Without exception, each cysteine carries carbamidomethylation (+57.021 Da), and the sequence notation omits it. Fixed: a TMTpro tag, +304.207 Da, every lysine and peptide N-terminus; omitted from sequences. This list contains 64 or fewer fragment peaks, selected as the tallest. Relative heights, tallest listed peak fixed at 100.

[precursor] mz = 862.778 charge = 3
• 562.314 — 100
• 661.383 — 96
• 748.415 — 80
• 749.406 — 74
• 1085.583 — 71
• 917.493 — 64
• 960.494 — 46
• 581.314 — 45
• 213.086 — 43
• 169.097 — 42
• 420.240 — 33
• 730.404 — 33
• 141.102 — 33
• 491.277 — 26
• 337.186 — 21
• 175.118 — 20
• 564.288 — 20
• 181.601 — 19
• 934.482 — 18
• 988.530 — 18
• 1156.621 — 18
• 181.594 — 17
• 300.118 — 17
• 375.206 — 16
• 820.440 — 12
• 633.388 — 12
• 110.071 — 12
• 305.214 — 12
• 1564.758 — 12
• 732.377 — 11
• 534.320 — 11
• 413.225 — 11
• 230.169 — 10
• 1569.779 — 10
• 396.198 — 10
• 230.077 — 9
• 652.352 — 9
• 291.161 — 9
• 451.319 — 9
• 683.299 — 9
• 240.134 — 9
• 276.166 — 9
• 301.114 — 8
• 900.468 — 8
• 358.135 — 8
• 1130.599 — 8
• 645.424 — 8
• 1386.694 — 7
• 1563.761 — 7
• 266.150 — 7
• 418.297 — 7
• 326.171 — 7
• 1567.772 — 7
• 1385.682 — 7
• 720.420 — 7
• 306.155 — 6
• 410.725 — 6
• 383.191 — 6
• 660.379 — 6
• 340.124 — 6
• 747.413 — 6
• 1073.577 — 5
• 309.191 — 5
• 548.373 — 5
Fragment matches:
110.071  immonium H
141.102  internal AP-CO
169.097  internal AP
175.118  y1
213.086  internal PD
230.077  internal GGD
240.134  internal APA
266.150  internal PAP
276.166  y2
291.161  y5++
300.118  internal SPD
301.114  internal AGGD
305.214  tag ion
306.155  internal PAH
326.171  internal PDL
337.186  internal APAP
375.206  y7++
383.191  internal PDLG
396.198  y3-NH3
410.725  y8++
413.225  y3
420.240  b1
491.277  b2
534.320  a3
562.314  b3
564.288  y5-NH3
581.314  y5
633.388  a4
652.352  y6
661.383  b4
720.420  a5
730.404  b5-H2O
732.377  y7-NH3
748.415  b5
749.406  y7
820.440  y8
900.468  y9-NH3
917.493  y9
960.494  b7
988.530  y10
1073.577  b8
1085.583  y11
1130.599  b9
1156.621  y12
1385.682  y15
1386.694  y15 isotope
ID: DAAVSPDLGAGGDAPAPAPAPAHTR
Certainty: 0.99
Alternatives: none
PTMs: only the fixed ones; Share of listed intensity explained: 87%; Bonds covered: 20 of 24; From protein: Diacylglycerol O-acyltransferase 1 (Dgat1, Q9Z2A7); Precursor neutral mass: 2585.312 Da; Residues whose order the peaks leave open: P6-D7, G11-D13, P21-A22

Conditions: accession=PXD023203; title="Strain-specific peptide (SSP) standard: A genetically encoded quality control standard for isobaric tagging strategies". Source species: Mus musculus. Sample conditions: material: liver; mixed channels: liver from 8 mouse strains (129S1/SvImJ, A/J, C57BL/6J, CAST/EiJ, NOD/ShiLtJ, NZO/HlLtJ, PWK/PhJ, WSB/EiJ). Protease: trypsin. Mass spectrometer: Orbitrap Eclipse. Fragmentation method: HCD.